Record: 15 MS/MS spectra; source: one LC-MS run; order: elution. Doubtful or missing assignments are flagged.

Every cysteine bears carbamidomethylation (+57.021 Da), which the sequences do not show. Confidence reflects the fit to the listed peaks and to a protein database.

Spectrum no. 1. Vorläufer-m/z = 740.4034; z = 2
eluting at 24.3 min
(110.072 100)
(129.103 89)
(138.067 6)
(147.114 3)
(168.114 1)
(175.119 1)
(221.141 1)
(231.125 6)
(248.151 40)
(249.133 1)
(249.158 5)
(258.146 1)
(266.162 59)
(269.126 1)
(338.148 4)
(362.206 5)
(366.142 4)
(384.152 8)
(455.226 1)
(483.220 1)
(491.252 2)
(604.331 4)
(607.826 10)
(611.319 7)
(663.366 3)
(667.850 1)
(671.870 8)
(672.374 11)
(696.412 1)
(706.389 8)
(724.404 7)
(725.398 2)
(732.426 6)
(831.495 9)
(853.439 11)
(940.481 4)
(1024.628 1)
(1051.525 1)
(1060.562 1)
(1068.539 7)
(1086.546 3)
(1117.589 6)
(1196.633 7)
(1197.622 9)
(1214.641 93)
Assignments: [(110.07, "imm(H)"), (1214.64, "y12"), (129.10, "y1-H2O"), (266.16, "b2"), (248.15, "b2-H2O"), (672.37, "y13++ iso1"), (607.83, "y12++"), (831.50, "y7"), (1197.62, "y12-NH3"), (671.87, "y13++"), (384.15, "PGGGD internal"), (1196.63, "y12-H2O"), (732.43, "y6"), (1117.59, "y11"), (249.16, "b2-H2O iso1"), (362.21, "y3"), (604.33, "y5"), (147.11, "y1"), (663.37, "y13-NH3++"), (491.25, "y4"), (1060.56, "y10"), (269.13, "PGGG internal"), (483.22, "PGGGDV internal"), (249.13, "b2-NH3"), (258.15, "y2-NH3")]
First choice: HKPGGGDVKIESQK
Certainty: confident
Runners-up: nothing close
Modifications: none | Measured neutral mass: 1478.792 Da

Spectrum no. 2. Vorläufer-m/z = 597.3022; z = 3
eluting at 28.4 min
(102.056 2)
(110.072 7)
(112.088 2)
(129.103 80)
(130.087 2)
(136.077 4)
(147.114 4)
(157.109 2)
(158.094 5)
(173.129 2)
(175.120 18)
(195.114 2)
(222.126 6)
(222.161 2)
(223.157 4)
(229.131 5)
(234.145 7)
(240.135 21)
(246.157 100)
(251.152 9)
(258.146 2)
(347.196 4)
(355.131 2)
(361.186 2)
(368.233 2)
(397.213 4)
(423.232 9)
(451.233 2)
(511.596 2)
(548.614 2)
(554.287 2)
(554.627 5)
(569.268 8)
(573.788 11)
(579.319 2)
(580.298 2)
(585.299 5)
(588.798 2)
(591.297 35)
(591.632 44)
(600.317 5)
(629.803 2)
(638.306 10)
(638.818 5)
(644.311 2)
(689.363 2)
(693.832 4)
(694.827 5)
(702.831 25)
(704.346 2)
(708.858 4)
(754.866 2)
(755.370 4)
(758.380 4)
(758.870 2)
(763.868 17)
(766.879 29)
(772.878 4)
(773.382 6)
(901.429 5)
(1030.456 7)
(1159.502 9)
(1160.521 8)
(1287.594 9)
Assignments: [(246.16, "y2"), (591.63, "p-NH3+++"), (591.30, "p-H2O+++"), (766.88, "y12++"), (702.83, "y11++"), (240.14, "b2-H2O"), (175.12, "y1"), (763.87, "b12-H2O++"), (573.79, "y9++"), (638.31, "y10++"), (423.23, "y7++"), (773.38, "b12++ iso1"), (158.09, "y1-NH3"), (229.13, "y2-NH3"), (772.88, "b12++"), (693.83, "y11-H2O++"), (112.09, "imm(R-NH3)"), (689.36, "y6"), (368.23, "b3-H2O"), (361.19, "y3"), (157.11, "y1-H2O"), (258.15, "b2"), (554.29, "y13+++"), (629.80, "y10-NH3++"), (102.06, "a1")]
First choice: EKKEEWDRKAEDAR
Certainty: confident
Runners-up: nothing close
Modifications: none | Measured neutral mass: 1788.885 Da

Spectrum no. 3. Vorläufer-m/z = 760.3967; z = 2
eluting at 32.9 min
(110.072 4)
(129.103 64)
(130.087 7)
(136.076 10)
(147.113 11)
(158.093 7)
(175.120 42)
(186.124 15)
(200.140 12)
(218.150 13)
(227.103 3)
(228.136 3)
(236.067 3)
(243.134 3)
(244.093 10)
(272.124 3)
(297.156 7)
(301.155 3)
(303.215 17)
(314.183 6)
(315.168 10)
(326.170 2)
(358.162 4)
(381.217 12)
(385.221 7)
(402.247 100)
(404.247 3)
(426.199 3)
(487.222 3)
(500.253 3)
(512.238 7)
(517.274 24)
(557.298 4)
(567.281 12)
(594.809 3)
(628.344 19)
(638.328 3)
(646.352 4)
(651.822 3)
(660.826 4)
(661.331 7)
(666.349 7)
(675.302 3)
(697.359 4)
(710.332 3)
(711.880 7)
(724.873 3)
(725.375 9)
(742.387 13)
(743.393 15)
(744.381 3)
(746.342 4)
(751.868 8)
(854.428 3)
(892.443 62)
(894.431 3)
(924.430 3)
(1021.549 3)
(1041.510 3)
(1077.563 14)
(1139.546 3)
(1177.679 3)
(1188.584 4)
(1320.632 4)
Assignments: [(129.10, "y1-H2O"), (892.44, "y8"), (628.34, "b6"), (1077.56, "y10"), (218.15, "y2"), (381.22, "y3"), (200.14, "b2"), (567.28, "y5"), (147.11, "y1"), (136.08, "imm(Y)"), (315.17, "b3"), (130.09, "y1-NH3"), (666.35, "y6"), (512.24, "PEVGE internal"), (297.16, "b3-H2O"), (314.18, "QGK internal"), (660.83, "y12++"), (1320.63, "y12"), (1188.58, "y11-NH3"), (594.81, "y11-NH3++"), (675.30, "PEVGEY internal"), (854.43, "b8"), (724.87, "y13++"), (500.25, "b5"), (651.82, "b12++"), (426.20, "b4-NH3"), (326.17, "PEV internal")]
First choice: AKDQGKPEVGEYAK
Certainty: confident
Runners-up: nothing close
Modifications: none | Measured neutral mass: 1518.779 Da

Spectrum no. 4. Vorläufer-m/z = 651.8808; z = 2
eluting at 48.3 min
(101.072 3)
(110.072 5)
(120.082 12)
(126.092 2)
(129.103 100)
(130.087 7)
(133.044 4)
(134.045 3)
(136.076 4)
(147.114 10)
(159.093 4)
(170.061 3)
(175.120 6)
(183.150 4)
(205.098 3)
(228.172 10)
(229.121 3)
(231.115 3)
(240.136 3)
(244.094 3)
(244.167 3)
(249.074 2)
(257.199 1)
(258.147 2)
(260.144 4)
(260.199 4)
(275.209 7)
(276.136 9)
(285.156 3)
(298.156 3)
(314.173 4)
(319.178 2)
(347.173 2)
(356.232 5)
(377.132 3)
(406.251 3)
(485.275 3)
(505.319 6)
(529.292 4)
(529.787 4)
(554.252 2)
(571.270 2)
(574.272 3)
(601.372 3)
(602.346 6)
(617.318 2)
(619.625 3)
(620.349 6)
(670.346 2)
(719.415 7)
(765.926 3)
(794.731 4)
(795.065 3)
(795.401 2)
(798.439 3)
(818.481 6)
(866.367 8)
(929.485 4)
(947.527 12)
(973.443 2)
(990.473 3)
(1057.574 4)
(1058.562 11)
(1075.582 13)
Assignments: [(129.10, "y1-H2O"), (1075.58, "y9"), (947.53, "y8"), (1058.56, "y9-NH3"), (228.17, "b2"), (147.11, "y1"), (275.21, "y2"), (719.42, "y6"), (130.09, "y1-NH3"), (602.35, "y10++"), (505.32, "y4"), (818.48, "y7"), (620.35, "y5"), (356.23, "b3"), (529.29, "y9-H2O++"), (529.79, "y9-NH3++"), (1057.57, "y9-H2O"), (314.17, "VVD internal"), (406.25, "y3"), (798.44, "b7"), (485.28, "b4"), (101.07, "imm(Q)"), (257.20, "y2-H2O")]
First choice: VKQEVVDVMKK
Certainty: confident
Runners-up: nothing close
Modifications: none | Measured neutral mass: 1301.747 Da

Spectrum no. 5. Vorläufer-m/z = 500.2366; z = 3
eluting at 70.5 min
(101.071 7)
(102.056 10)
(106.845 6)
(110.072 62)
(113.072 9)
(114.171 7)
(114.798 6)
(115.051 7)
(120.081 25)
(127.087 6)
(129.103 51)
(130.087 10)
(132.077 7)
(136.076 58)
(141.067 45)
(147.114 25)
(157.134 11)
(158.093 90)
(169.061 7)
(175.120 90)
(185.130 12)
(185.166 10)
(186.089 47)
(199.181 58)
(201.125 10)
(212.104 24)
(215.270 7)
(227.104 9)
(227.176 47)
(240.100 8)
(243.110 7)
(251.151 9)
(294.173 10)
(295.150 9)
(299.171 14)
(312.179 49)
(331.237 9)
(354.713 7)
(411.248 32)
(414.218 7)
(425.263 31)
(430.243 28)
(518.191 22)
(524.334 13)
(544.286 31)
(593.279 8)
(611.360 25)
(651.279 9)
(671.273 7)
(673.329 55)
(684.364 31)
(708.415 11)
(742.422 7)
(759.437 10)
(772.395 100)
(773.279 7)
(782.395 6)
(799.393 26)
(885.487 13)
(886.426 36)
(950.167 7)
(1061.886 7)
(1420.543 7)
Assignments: [(175.12, "y1"), (158.09, "a2"), (110.07, "imm(H)"), (312.18, "y2"), (186.09, "b2"), (886.43, "y7"), (684.36, "y5"), (425.26, "y3"), (799.39, "y6"), (299.17, "b3"), (524.33, "y4"), (295.15, "y2-NH3"), (101.07, "imm(Q)"), (169.06, "b2-NH3")]
First choice: NALAN(deam)QSDCVLHR
Certainty: tentative
Runners-up: NALANQ(deam)SDCVLHR (doubtful); NALANQSDCVLHR via the M+1 peak (doubtful)
Measured neutral mass: 1497.688 Da

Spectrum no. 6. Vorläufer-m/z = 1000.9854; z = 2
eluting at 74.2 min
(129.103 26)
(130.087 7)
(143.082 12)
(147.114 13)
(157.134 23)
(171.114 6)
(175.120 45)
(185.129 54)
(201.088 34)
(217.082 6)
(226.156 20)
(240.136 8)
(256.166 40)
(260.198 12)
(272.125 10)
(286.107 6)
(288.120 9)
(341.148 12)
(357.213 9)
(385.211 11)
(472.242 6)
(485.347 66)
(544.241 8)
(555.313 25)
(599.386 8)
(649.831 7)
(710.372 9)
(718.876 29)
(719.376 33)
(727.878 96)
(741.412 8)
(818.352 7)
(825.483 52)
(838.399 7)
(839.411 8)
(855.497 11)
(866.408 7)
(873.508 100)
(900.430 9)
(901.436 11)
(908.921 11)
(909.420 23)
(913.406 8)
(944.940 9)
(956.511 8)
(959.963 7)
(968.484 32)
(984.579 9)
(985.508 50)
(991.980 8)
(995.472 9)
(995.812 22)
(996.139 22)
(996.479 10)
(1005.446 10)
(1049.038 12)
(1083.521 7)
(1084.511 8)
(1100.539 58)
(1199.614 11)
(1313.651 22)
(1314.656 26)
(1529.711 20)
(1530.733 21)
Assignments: [(485.35, "y4"), (1100.54, "y9"), (185.13, "b2"), (825.48, "y7"), (985.51, "y8"), (256.17, "b3"), (201.09, "AE internal"), (968.48, "y8-NH3"), (1314.66, "y11 iso1"), (129.10, "y1-H2O"), (157.13, "a2"), (909.42, "y16++ iso1"), (1313.65, "y11"), (226.16, "PK internal"), (1529.71, "y13"), (147.11, "y1"), (260.20, "y2"), (143.08, "AA internal"), (341.15, "PEN internal"), (1199.61, "y10"), (385.21, "b4"), (908.92, "y16++"), (901.44, "b9"), (272.13, "AAE internal"), (357.21, "a4"), (288.12, "AES internal"), (599.39, "y5"), (991.98, "p-H2O++"), (1083.52, "y9-NH3"), (130.09, "y1-NH3"), (472.24, "b5"), (217.08, "ES internal")]
First choice: IAAESSENVDCPENPKIK
Certainty: confident
Runners-up: nothing close
Modifications: only the fixed ones | Measured neutral mass: 1999.956 Da

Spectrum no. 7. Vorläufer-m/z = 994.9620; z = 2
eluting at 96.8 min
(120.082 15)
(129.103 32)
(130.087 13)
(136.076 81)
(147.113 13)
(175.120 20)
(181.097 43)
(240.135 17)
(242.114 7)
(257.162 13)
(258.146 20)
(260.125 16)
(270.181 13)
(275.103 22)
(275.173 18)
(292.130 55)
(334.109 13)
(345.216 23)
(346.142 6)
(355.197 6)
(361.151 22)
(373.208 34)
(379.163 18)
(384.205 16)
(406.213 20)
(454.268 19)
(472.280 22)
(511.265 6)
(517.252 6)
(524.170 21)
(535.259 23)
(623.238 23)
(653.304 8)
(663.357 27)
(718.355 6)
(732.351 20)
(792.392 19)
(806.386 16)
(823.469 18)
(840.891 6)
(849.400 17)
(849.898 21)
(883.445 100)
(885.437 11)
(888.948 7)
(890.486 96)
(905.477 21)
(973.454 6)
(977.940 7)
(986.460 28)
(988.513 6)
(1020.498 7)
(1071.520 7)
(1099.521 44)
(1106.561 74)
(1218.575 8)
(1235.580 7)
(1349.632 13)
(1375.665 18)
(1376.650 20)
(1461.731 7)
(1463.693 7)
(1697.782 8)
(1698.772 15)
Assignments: [(136.08, "imm(Y)"), (292.13, "b2"), (129.10, "y1-H2O"), (986.46, "p-NH3++"), (663.36, "y5"), (623.24, "b5-NH3"), (535.26, "y4"), (275.10, "b2-NH3"), (361.15, "b3-H2O"), (905.48, "y7"), (849.90, "y14++ iso1"), (258.15, "y2-NH3"), (732.35, "y12++"), (406.21, "y3"), (792.39, "y6"), (275.17, "y2"), (379.16, "b3"), (849.40, "y14++"), (1698.77, "y14 iso1"), (120.08, "imm(F)"), (1349.63, "y11"), (130.09, "y1-NH3"), (147.11, "y1"), (257.16, "y2-H2O"), (1218.58, "y10-NH3"), (1697.78, "y14"), (1463.69, "y12"), (1235.58, "y10"), (1020.50, "y8"), (517.25, "y4-H2O"), (840.89, "y14-NH3++")]
First choice: YQSFNNQSDLEKEMQK
Certainty: confident
Runners-up: nothing close
Modifications: none | Measured neutral mass: 1987.909 Da

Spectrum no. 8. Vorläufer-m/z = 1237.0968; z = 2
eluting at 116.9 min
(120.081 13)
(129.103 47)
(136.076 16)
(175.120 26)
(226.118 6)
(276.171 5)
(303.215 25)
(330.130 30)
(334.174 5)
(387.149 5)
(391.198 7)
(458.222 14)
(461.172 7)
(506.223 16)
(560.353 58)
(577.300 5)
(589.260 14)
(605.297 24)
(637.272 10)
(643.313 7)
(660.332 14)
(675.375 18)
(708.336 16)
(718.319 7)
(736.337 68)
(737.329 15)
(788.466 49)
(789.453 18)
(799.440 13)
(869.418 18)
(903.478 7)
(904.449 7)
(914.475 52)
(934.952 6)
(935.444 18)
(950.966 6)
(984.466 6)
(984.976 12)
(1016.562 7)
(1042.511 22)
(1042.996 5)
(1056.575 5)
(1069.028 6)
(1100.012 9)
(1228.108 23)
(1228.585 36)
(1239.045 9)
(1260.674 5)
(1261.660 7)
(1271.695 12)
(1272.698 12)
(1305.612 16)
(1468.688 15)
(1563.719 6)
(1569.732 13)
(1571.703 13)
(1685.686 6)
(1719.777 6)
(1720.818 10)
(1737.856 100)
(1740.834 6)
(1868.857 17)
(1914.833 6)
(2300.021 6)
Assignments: [(1737.86, "y14"), (736.34, "b6"), (560.35, "y4"), (788.47, "y6"), (1228.59, "p-NH3++"), (330.13, "DDV internal"), (175.12, "y1"), (303.22, "y2"), (605.30, "b5"), (1228.11, "p-H2O++"), (869.42, "y14++"), (675.38, "y5"), (1868.86, "y15"), (136.08, "imm(Y)"), (506.22, "b4"), (708.34, "a6"), (1468.69, "y11"), (458.22, "KDDV internal"), (1569.73, "y12"), (120.08, "imm(F)"), (984.98, "y16++ iso1"), (1720.82, "y14-NH3"), (903.48, "y7"), (1016.56, "y8"), (461.17, "DDVM internal"), (718.32, "b6-H2O"), (391.20, "b3"), (984.47, "y16++"), (1685.69, "b14"), (934.95, "y15++"), (276.17, "b2"), (577.30, "a5")]
First choice: FKDDVMPATYCEIDLDKEKR
Certainty: confident
Runners-up: nothing close
Modifications: only the fixed ones | Measured neutral mass: 2472.179 Da

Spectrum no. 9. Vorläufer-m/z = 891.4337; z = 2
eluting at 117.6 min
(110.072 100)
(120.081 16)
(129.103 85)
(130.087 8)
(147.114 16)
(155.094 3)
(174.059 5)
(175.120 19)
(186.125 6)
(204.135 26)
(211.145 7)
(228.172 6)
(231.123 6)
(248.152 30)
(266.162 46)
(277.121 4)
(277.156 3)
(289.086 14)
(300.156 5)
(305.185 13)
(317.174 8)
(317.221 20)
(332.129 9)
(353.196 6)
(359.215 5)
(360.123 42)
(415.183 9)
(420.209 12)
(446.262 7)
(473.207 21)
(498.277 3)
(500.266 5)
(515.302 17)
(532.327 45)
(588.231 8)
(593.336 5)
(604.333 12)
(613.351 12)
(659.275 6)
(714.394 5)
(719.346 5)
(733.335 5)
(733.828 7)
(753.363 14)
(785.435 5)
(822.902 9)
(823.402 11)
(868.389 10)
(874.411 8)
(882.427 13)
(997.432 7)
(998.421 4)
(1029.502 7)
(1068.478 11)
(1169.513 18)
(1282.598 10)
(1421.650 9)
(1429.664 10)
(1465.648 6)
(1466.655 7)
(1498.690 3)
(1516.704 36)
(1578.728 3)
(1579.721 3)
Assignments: [(110.07, "imm(H)"), (129.10, "y1-H2O"), (266.16, "b2"), (1516.70, "y13"), (248.15, "b2-H2O"), (204.14, "y2"), (317.22, "y3"), (1169.51, "y10"), (120.08, "imm(F)"), (147.11, "y1"), (753.36, "y6"), (882.43, "p-H2O++"), (613.35, "b5"), (823.40, "y14++ iso1"), (1068.48, "y9"), (1282.60, "y11"), (1429.66, "y12"), (868.39, "y7"), (822.90, "y14++"), (130.09, "y1-NH3"), (446.26, "y4"), (997.43, "y8"), (1029.50, "b9"), (1466.66, "b12 iso1"), (186.13, "y2-H2O"), (353.20, "b3"), (1465.65, "b12"), (300.16, "ELG internal"), (714.39, "b6"), (785.44, "b7"), (733.34, "b12++"), (500.27, "b4"), (593.34, "y5"), (277.12, "FE internal"), (1579.72, "b13 iso1"), (1498.69, "y13-H2O"), (1578.73, "b13")]
First choice: HKSFLTAEDCFELGK
Certainty: confident
Runners-up: nothing close
Modifications: only the fixed ones | Measured neutral mass: 1780.853 Da

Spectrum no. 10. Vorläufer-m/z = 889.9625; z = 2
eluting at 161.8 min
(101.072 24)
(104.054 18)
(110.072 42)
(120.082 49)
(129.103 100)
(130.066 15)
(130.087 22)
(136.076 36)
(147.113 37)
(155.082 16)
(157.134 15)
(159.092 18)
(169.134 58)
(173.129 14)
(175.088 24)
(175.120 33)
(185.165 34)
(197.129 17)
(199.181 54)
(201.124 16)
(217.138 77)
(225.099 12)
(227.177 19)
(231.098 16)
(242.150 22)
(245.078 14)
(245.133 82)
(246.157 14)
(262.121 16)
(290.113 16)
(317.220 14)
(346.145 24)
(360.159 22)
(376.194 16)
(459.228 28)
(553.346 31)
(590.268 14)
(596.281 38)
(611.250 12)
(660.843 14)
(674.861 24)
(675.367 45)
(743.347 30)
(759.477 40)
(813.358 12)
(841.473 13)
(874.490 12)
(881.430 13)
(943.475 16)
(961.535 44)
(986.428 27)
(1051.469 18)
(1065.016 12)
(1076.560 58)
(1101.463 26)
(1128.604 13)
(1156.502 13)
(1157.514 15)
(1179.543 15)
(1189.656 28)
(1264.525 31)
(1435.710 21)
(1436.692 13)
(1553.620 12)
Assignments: [(129.10, "y1-H2O"), (245.13, "b2"), (217.14, "a2"), (1076.56, "y11"), (961.54, "y10"), (759.48, "y8"), (147.11, "y1"), (459.23, "b4"), (1189.66, "y12"), (346.15, "MVD internal"), (360.16, "DML internal"), (130.09, "y1-NH3"), (1435.71, "y14"), (104.05, "imm(M)"), (660.84, "y13++"), (590.27, "b5"), (317.22, "y3"), (874.49, "y9")]
First choice: IMVDMLDSDGSGKLGLK
Certainty: confident
Runners-up: nothing close
Modifications: none | Measured neutral mass: 1777.910 Da

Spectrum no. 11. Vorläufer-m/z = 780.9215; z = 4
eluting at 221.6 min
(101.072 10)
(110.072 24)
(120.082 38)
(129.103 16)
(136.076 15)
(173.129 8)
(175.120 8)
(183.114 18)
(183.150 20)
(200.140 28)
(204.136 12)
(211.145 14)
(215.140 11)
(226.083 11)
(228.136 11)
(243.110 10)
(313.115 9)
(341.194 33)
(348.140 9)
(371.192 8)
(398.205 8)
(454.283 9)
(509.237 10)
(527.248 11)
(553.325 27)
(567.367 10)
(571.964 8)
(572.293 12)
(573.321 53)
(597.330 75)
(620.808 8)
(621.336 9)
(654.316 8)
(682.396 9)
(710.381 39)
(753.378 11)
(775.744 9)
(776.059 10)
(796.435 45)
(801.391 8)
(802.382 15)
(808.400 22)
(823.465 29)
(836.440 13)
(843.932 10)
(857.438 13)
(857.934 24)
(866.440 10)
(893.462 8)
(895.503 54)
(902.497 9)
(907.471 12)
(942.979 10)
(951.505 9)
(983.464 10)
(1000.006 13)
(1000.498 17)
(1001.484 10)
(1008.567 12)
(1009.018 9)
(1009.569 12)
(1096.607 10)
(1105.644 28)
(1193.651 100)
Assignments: [(895.50, "y8"), (796.44, "y7"), (120.08, "imm(F)"), (341.19, "y3"), (1105.64, "y10"), (200.14, "a2"), (553.33, "y10++"), (110.07, "imm(H)"), (857.93, "b15-NH3++"), (808.40, "b14-NH3++"), (183.15, "PL-CO internal"), (1000.50, "b9"), (129.10, "y1-H2O"), (211.15, "PL internal"), (1000.01, "b18-NH3++"), (857.44, "b15-H2O++"), (1009.57, "y9 iso1"), (1008.57, "y9"), (204.14, "y2"), (907.47, "b16-NH3++"), (228.14, "b2"), (753.38, "b7-H2O"), (983.46, "b9-NH3"), (942.98, "b17-NH3++"), (101.07, "a1"), (567.37, "y5"), (866.44, "b15++"), (775.74, "b21+++"), (454.28, "y4"), (951.51, "b17++"), (682.40, "y6"), (620.81, "b11-NH3++")]
First choice: QVFGTHTTQKELFDVVANPLVNDLIHGK
Certainty: fairly confident
Runners-up: nothing close
Modifications: none | Measured neutral mass: 3119.657 Da

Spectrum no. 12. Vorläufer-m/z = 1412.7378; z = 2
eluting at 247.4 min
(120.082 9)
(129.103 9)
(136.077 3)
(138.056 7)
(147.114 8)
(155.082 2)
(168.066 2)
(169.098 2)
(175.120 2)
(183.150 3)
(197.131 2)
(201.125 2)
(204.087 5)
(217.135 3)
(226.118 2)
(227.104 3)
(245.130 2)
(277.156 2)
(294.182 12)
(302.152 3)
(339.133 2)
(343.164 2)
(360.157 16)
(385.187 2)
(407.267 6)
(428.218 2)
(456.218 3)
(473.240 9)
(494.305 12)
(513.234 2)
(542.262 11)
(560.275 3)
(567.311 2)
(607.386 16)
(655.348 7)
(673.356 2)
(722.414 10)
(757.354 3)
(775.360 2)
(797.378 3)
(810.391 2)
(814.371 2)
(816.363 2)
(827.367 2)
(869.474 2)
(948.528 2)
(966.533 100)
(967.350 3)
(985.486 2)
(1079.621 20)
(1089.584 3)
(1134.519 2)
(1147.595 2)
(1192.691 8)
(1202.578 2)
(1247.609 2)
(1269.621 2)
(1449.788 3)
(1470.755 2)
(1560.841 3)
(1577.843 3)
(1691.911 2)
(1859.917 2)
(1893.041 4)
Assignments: [(966.53, "y8"), (1079.62, "y9"), (360.16, "PFD internal"), (607.39, "y5"), (494.31, "y4"), (294.18, "y2"), (722.41, "y6"), (473.24, "LPFD internal"), (120.08, "imm(F)"), (129.10, "y1-H2O"), (147.11, "y1"), (1192.69, "y10"), (407.27, "y3"), (757.35, "b8-H2O"), (302.15, "GPF internal"), (560.28, "PFDLS internal"), (1449.79, "y12"), (1577.84, "y13"), (217.14, "PF-CO internal"), (1560.84, "y13-NH3"), (1147.60, "y20++"), (775.36, "b8"), (673.36, "PFDLSI internal"), (814.37, "b9-H2O"), (513.23, "b6-H2O"), (948.53, "y8-H2O"), (1134.52, "b12"), (1247.61, "b13"), (226.12, "b3-H2O"), (869.47, "y7"), (245.13, "PF internal"), (169.10, "b2-H2O"), (277.16, "y2-NH3"), (155.08, "GP internal"), (201.13, "LS internal")]
First choice: VSGTEGPFGTSNIQEQLLPFDLSIFK
Certainty: confident
Runners-up: nothing close
Modifications: none | Measured neutral mass: 2823.461 Da

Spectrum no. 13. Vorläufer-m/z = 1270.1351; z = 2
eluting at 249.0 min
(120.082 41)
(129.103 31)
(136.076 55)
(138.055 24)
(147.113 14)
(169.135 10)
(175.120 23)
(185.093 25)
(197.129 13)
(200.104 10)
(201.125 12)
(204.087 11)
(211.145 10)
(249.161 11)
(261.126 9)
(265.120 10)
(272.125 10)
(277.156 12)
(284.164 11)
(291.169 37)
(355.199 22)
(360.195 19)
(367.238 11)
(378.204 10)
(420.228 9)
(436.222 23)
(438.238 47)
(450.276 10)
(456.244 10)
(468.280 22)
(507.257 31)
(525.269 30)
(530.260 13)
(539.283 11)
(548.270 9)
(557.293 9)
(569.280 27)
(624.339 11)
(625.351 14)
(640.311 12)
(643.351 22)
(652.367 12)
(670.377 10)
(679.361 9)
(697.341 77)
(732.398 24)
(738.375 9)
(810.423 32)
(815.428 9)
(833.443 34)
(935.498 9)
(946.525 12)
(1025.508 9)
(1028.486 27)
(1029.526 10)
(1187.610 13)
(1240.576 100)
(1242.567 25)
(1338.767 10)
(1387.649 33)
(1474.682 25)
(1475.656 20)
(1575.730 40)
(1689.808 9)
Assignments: [(1240.58, "y12"), (697.34, "y7"), (136.08, "imm(Y)"), (438.24, "y4"), (120.08, "imm(F)"), (1575.73, "y15"), (291.17, "y3"), (833.44, "b8-H2O"), (1387.65, "y13"), (810.42, "y8"), (129.10, "y1-H2O"), (1028.49, "y10"), (569.28, "y5"), (1474.68, "y14"), (732.40, "b7-H2O"), (360.20, "b3-H2O"), (147.11, "y1"), (201.13, "SL internal"), (277.16, "b2"), (640.31, "y6"), (946.53, "b9-H2O"), (249.16, "a2"), (378.20, "b3"), (265.12, "YT internal"), (420.23, "y4-H2O"), (548.27, "b5-H2O"), (679.36, "b6")]
First choice: LYTTSLATLTSFPDSMLGAMFSGK
Certainty: confident
Runners-up: nothing close
Modifications: none | Measured neutral mass: 2538.256 Da

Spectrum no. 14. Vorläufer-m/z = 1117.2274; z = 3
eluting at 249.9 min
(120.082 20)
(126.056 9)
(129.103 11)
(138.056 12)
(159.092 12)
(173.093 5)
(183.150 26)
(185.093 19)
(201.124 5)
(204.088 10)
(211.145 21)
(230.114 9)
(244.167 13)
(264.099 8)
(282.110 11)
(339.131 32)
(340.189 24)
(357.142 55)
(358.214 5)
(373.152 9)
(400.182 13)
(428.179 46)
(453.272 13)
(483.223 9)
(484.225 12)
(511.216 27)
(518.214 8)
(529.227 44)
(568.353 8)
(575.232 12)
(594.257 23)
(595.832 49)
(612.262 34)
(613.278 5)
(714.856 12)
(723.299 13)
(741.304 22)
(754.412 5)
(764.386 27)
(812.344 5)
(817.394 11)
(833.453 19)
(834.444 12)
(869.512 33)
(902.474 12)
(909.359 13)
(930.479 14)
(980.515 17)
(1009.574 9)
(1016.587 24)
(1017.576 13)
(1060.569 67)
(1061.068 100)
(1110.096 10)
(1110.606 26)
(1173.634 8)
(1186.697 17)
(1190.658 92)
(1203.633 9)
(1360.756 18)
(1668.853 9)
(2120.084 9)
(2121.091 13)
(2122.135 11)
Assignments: [(1061.07, "y18++ iso1"), (1190.66, "y10"), (1060.57, "y18++"), (357.14, "b4"), (595.83, "y10++"), (428.18, "b5"), (529.23, "b6"), (612.26, "b7-H2O"), (339.13, "b4-H2O"), (511.22, "b6-H2O"), (183.15, "PL-CO internal"), (1110.61, "y19++ iso1"), (340.19, "PLE internal"), (741.30, "b8-H2O"), (211.15, "PL internal"), (120.08, "imm(F)"), (833.45, "y7"), (185.09, "a2"), (1360.76, "y12"), (980.52, "y8"), (400.18, "a5"), (453.27, "PLEL internal"), (834.44, "y14++"), (159.09, "imm(W)"), (282.11, "b3-H2O"), (129.10, "y1-H2O"), (1110.10, "y19++"), (230.11, "GAT internal"), (373.15, "ADW internal"), (1173.63, "y10-NH3"), (173.09, "AT internal"), (358.21, "PLF internal"), (812.34, "b9-H2O"), (754.41, "y13++")]
First choice: (pyro)-QTSGATTEADWVPLELCFGIPLFSSELNRK
Certainty: fairly confident
Runners-up: nothing close
Modifications: cyclisation to pyroglutamate on the N-terminus | Measured neutral mass: 3348.660 Da

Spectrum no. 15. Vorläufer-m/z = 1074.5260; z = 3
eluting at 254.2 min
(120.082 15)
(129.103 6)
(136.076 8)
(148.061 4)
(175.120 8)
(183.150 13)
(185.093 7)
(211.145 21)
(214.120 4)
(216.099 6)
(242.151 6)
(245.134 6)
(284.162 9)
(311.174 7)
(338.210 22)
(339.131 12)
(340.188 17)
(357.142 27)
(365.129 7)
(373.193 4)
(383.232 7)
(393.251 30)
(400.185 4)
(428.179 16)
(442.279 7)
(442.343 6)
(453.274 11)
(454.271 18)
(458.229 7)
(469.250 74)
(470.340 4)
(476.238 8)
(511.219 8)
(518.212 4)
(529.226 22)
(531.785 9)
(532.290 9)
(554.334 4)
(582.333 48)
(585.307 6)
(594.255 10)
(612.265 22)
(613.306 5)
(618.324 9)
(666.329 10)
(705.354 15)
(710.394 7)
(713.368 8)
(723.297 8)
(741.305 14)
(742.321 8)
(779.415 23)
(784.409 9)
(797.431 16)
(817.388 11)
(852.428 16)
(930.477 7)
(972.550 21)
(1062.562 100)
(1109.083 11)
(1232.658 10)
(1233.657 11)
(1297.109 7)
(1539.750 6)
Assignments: [(1062.56, "y9"), (357.14, "b4"), (612.27, "b7-H2O"), (529.23, "b6"), (340.19, "PLE internal"), (428.18, "b5"), (852.43, "y7"), (705.35, "y6"), (120.08, "imm(F)"), (741.31, "b8-H2O"), (339.13, "b4-H2O"), (1233.66, "y11 iso1"), (453.27, "PLEL internal"), (1232.66, "y11"), (532.29, "y9++ iso1"), (531.79, "y9++"), (618.32, "y5"), (511.22, "b6-H2O"), (175.12, "y1"), (185.09, "a2"), (365.13, "CFG internal"), (216.10, "SGA internal"), (613.31, "PLELC internal"), (400.19, "a5")]
First choice: (pyro)-QTSGATTEADWVPLELCFGIPLFSSELNR
Certainty: fairly confident
Runners-up: nothing close
Modifications: cyclisation to pyroglutamate on the N-terminus | Measured neutral mass: 3220.556 Da

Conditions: The sample material stems from Homo sapiens. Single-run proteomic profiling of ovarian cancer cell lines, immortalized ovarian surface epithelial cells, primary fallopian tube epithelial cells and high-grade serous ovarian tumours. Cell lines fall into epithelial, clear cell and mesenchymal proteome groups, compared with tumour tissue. Recorded for this sample: material: cell line; strain: IOSE397. Peptides were produced with trypsin as the protease. Dissociation method: HCD.